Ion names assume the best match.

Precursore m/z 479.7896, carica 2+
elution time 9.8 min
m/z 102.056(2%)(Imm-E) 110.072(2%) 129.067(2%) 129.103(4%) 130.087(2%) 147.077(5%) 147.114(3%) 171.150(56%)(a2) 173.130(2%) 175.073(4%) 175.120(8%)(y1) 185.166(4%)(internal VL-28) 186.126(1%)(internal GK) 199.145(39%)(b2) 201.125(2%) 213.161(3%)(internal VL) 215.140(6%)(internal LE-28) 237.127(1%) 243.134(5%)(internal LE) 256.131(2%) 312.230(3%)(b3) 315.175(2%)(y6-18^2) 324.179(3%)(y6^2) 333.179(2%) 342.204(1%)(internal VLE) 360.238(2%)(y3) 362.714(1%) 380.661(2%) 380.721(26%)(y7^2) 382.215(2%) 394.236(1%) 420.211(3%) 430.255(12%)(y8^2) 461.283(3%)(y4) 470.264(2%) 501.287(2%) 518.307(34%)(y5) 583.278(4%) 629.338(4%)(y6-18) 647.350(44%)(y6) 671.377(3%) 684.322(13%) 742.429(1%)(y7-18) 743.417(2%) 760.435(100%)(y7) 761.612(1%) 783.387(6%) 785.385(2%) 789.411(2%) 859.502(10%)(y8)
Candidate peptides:
1. VVLEGTGKR | confident, 99%
Formula: C41H75N13O13
Monoisotopic mass: 957.5607 Da
Precursor error: +4.1 ppm
Backbone bonds with an ion: 7 of 8
Source protein: Stage V sporulation protein D (Sporulation-specific penicillin-binding protein) (SAMN02745219_00367, A0A1M6BAJ0)
Position in protein: 470-478
Observed mass: 957.565 Da
Residues the ladder does not order: G7-K8

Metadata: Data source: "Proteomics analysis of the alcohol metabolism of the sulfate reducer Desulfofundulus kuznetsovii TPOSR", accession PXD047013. Species of origin: Desulfofundulus sp. TPOSR. Recorded for this sample: strain: TPOSR (DSM 110707); genome: GCF_011393055.1; material: cells; treatment: lactate (20 mM) as electron donor; time: mid-exponential phase. The enzyme used for digestion was trypsin. Which instrument and fragmentation? Orbitrap Exploris 480 and HCD.